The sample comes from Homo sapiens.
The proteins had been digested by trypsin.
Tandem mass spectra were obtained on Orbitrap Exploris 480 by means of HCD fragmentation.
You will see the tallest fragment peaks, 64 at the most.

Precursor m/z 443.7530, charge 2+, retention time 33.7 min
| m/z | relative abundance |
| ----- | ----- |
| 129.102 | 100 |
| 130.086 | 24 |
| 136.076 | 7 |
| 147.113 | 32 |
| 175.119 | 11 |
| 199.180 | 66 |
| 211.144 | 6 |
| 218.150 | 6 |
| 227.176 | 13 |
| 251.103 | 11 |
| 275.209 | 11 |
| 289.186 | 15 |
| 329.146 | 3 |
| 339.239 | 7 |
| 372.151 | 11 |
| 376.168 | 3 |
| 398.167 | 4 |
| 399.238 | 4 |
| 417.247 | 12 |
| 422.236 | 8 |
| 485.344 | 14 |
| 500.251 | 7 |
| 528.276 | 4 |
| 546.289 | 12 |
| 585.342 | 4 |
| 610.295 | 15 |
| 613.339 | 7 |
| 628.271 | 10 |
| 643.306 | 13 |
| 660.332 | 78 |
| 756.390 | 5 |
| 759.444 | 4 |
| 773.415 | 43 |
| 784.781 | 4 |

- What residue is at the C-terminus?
  K (lysine).

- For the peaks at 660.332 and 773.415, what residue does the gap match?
  Taking the difference yields 113.083, in agreement with leucine or isoleucine (L/I), residue mass 113.084.

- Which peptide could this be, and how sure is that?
  ILNEQAAK, 99%

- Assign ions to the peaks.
  129.102 -> y1-H2O, 130.086 -> y1-NH3, 147.113 -> y1, 199.180 -> a2, 218.150 -> y2, 227.176 -> b2, 289.186 -> y3, 329.146 -> int(EQA), 372.151 -> int(NEQ), 399.238 -> y4-H2O, 417.247 -> y4, 528.276 -> y5-H2O, 546.289 -> y5, 643.306 -> y6-NH3, 660.332 -> y6, 756.390 -> y7-NH3, 773.415 -> y7

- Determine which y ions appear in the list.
  y1, y2, y3, y4, y5, y6 and y7.

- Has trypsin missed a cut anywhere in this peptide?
  Missed sites: 0.

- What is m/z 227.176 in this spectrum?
  Ion b2 is the peak at m/z 227.176: the first 2 residues (IL), charge 1+.